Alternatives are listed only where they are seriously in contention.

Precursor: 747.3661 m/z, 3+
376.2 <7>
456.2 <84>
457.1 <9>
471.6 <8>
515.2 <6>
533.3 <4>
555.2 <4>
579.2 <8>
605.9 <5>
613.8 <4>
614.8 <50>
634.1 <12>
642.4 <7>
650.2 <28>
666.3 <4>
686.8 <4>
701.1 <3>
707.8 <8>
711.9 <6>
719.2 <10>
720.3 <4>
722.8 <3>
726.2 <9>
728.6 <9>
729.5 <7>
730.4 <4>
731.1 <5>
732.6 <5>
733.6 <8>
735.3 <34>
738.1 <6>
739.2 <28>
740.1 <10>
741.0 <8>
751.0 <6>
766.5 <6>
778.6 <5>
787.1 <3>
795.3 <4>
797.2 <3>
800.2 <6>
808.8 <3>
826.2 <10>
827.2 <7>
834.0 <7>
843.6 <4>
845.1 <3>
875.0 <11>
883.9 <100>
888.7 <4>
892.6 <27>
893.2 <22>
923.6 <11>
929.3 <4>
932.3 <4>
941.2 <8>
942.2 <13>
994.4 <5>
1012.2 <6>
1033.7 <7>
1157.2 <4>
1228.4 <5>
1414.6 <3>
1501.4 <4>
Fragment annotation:
456.2 → y4
555.2 → y5
739.2 → y7
826.2 → y8
795.3 → b4
942.2 → b5
1157.2 → b7
1228.4 → b8
614.8 → b8++
707.8 → b10++
1501.4 → b11
892.6 → b14++
883.9 → b14-H2O++
932.3 → b15-H2O++
650.2 → b9++ or y13++
941.2 → y9 or b15++
457.1 → y4 isotope
740.1 → y7 isotope
827.2 → y8 isotope
Rank 1: [TMT6plex]-C[Carbamidomethyl]EEFFSQAADSPSVPALR 99%
Calculated monoisotopic mass: 2239.0782 Da
Precursor mass error: -0.8 ppm
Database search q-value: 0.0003
Source protein: Dystonin (Dst, Q91ZU6)
Species: Mus musculus
Precursor neutral mass: 2239.076 Da
Residues the ladder does not order: C1-F4, S6-Q7, A9-D10, P12-S13, P15-R18

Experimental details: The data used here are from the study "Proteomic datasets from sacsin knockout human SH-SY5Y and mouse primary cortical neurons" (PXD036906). This sample is of Mus musculus origin. For digestion, trypsin was used. Peptide fragmentation: CID. Low-resolution MS/MS; allow 0.5 m/z on fragment masses.